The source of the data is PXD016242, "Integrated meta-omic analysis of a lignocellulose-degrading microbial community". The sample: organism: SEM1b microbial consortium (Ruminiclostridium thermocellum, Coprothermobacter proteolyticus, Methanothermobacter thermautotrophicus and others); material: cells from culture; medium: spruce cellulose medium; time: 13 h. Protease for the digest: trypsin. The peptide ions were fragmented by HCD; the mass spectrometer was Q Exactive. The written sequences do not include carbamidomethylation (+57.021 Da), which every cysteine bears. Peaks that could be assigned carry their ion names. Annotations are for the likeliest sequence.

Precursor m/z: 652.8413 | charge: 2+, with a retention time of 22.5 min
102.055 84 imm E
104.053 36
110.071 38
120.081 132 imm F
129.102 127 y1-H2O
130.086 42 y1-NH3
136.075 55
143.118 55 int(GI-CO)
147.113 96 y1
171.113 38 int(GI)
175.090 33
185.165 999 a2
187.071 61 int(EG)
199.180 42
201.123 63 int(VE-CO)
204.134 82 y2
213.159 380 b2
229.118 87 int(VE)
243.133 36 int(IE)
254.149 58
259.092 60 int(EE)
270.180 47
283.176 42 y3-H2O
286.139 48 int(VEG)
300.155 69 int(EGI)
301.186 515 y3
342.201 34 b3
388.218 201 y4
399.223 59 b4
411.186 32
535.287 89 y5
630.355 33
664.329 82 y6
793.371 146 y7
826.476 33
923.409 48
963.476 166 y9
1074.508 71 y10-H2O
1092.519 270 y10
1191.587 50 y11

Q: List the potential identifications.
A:
1) IVEGIEEFSPGK (0.99)

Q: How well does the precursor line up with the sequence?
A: The theoretical m/z is 652.8403, which gives an error of +1.6 ppm.

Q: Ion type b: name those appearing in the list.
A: b2, b3 and b4.